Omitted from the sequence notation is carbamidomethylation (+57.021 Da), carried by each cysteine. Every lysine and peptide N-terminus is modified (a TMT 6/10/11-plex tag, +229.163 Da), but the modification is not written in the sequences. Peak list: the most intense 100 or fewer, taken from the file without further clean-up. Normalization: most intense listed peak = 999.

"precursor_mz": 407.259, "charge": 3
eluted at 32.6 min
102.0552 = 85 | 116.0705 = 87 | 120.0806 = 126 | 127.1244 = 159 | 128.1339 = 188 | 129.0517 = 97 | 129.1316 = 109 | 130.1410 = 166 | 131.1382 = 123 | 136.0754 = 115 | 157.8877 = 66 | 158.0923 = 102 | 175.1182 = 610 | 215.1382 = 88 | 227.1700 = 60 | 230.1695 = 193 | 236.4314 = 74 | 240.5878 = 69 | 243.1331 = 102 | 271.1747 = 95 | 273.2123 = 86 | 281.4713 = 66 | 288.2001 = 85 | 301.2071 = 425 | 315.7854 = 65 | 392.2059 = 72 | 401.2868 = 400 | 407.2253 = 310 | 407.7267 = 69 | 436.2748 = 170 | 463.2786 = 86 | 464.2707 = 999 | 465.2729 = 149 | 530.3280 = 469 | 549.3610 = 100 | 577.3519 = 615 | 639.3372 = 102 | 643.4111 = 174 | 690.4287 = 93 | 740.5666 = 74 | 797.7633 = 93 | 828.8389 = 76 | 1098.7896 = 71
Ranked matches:
1) AYLLELIR | 99%
Modifications: only the fixed ones
Calculated mass: 1218.7539 Da
Intensity explained: 78%
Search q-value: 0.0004
Protein's organism: Gallus gallus
Residues whose order the peaks leave open: none
Peak labels:
mz,ion
102.0552,immonium E
127.1244,reporter ion
128.1339,reporter ion
129.1316,reporter ion
130.1410,reporter ion
131.1382,reporter ion
136.0754,immonium Y
158.0923,y1-NH3
175.1182,y1
215.1382,internal LE-CO
230.1695,tag ion
243.1331,internal LE
271.1747,y2-NH3
273.2123,a1
288.2001,y2
301.2071,b1
401.2868,y3
436.2748,a2
464.2707,b2
465.2729,b2+i
530.3280,y4
549.3610,a3
577.3519,b3
643.4111,y5
690.4287,b4

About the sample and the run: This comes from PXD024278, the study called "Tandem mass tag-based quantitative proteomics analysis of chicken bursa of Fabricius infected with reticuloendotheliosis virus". The sample was taken from Gallus gallus. Sample conditions: strain: specific-pathogen-free chicken; material: bursa of Fabricius; fraction: 5. The digesting enzyme was trypsin. MS/MS on Q Exactive Plus, fragmentation by HCD.